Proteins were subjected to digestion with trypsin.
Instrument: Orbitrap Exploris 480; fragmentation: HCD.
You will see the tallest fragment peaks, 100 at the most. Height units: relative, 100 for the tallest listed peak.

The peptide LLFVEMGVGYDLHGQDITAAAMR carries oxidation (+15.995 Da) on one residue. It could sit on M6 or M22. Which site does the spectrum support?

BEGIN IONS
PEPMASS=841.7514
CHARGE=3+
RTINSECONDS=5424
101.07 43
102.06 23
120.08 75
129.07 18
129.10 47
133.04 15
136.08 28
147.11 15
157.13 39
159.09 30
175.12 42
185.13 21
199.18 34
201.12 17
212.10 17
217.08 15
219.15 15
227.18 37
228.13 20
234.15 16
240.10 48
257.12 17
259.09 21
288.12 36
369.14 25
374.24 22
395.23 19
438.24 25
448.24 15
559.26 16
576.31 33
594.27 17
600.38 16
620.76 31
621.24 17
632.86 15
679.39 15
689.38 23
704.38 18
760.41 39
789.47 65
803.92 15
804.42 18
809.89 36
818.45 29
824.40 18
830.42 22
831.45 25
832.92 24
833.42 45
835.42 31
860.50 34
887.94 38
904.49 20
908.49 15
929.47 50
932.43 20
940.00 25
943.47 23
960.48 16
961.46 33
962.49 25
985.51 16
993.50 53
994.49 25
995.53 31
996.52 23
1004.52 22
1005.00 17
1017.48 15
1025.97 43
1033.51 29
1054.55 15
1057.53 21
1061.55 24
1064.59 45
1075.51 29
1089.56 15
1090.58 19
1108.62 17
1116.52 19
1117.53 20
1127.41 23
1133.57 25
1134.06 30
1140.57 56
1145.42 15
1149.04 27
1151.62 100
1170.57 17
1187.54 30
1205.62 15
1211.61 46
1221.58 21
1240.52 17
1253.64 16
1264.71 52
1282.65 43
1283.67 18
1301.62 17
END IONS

The signal assigned to y15^2+ at 809.89, b9 at 962.49 and y10 at 1033.51 is compatible with M6 and not with M22. It is on M6, making the peptide LLFVEM[Oxidation]GVGYDLHGQDITAAAMR.

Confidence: 99%
Annotated peaks:
y1: 175.12
y4: 448.24
y10: 1033.51
y11: 1170.57
y12: 1283.67
y15^2+: 809.89
y17^2+: 887.94
y18^2+: 961.46
y19^2+: 1025.97
y20^2+: 1075.51
y21^2+: 1149.04
b2: 227.18
b3: 374.24
b9: 962.49
y8-H2O: 830.42
b17-H2O^2+: 943.47
b18-NH3^2+: 994.49
a2: 199.18
imm Q: 101.07
imm E: 102.06
imm F: 120.08
imm Y: 136.08
Apparently also in the isolation window: DTHGYVGSDLAALC[Carbamidomethyl]TEAALQC[Carbamidomethyl]IR [z=3] - b2 217.08, y5 689.38, y6 760.41, y7 831.45, y9 1061.55, b12 1187.54